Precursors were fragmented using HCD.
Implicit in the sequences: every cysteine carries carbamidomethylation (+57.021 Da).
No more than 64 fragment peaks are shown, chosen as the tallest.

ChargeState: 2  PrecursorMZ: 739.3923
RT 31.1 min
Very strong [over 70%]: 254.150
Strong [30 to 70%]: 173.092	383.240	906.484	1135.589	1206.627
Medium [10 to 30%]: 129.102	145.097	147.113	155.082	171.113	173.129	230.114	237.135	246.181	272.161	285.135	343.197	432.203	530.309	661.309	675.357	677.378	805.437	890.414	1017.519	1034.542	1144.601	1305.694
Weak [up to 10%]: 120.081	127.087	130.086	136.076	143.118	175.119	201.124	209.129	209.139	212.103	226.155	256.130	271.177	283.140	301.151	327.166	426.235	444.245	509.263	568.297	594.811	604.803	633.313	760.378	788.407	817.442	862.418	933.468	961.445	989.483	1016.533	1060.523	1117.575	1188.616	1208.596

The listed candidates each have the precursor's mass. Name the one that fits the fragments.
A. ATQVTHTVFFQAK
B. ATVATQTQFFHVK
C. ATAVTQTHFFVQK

B
Ion matches (b and y): 4 for A, 16 for B and 10 for C.

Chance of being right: 0.99
Marked peaks: 147.113 is y1, 246.181 is y2, 383.240 is y3, 530.309 is y4, 677.378 is y5, 805.437 is y6, 906.484 is y7, 1034.542 is y8, 1135.589 is y9, 568.297 is y9^2, 1206.627 is y10, 1305.694 is y11, 173.092 is b2, 272.161 is b3, 343.197 is b4, 444.245 is b5, 129.102 is y1-H2O, 130.086 is y1-NH3, 788.407 is y6-NH3, 1016.533 is y8-H2O, 1017.519 is y8-NH3, 509.263 is y8-NH3^2, 1117.575 is y9-H2O, 1188.616 is y10-H2O, 594.811 is y10-H2O^2, 155.082 is b2-H2O, 254.150 is b3-H2O, 426.235 is b5-H2O, 145.097 is a2, 143.118 is int. VA-CO, 171.113 is int. VA, 173.129 is int. TV-CO, 201.124 is int. TV, 209.139 is int. HV-CO, 212.103 is int. TQ-H2O, 230.114 is int. TQ, 237.135 is int. HV, 283.140 is int. ATQ-H2O, 285.135 is int. FH, 301.151 is int. ATQ, 432.203 is int. FFH, 120.081 is imm F